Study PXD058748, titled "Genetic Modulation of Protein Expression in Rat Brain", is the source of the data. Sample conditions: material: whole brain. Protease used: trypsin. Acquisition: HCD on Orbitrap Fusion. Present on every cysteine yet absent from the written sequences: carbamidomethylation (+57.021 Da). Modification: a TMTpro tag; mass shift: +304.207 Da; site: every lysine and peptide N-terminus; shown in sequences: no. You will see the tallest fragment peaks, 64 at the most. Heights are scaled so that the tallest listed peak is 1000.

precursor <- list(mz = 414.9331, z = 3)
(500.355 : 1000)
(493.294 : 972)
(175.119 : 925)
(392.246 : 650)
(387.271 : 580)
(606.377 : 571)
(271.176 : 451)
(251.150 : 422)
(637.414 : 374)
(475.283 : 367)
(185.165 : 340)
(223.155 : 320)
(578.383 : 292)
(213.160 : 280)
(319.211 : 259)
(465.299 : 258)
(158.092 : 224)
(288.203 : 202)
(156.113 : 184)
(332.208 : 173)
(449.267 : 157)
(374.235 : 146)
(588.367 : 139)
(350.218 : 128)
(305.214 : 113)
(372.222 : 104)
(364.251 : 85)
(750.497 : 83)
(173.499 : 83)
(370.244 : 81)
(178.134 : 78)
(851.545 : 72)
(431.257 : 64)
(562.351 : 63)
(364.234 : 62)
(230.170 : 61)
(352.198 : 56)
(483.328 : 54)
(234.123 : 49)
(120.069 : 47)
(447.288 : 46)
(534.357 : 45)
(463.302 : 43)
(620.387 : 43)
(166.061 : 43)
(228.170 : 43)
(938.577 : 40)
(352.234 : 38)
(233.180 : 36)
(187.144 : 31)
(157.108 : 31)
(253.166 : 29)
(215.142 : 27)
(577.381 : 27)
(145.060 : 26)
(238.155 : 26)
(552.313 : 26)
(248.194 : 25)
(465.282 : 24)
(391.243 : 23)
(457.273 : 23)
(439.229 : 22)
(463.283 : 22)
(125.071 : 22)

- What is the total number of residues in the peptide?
  Residues: 8.

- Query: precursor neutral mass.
  From (m/z − 1.00728) × 3 we get 1241.777 Da.

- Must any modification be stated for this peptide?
  Nope.

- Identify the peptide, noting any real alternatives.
  STLHLVLR
ID confidence: 0.99

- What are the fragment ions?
  * 175.119 = y1+
* 288.203 = y2+
* 387.271 = y3+
* 500.355 = y4+
* 637.414 = y5+
* 319.211 = y5++
* 750.497 = y6+
* 851.545 = y7+
* 392.246 = b1+
* 493.294 = b2+
* 606.377 = b3+
* 372.222 = b4++
* 157.108 = y1-H2O+
* 158.092 = y1-NH3+
* 271.176 = y2-NH3+
* 370.244 = y3-NH3+
* 483.328 = y4-NH3+
* 620.387 = y5-NH3+
* 475.283 = b2-H2O+
* 588.367 = b3-H2O+
* 364.251 = a1+
* 465.299 = a2+
* 578.383 = a3+
* 185.165 = LV-CO internal
* 213.160 = LV internal
* 223.155 = LH-CO internal
* 251.150 = LH internal
* 350.218 = HLV internal
* 352.198 = TLH internal
* 364.234 = LHL internal
* 463.302 = LHLV internal
* 465.282 = TLHL internal
* 305.214 = intact tag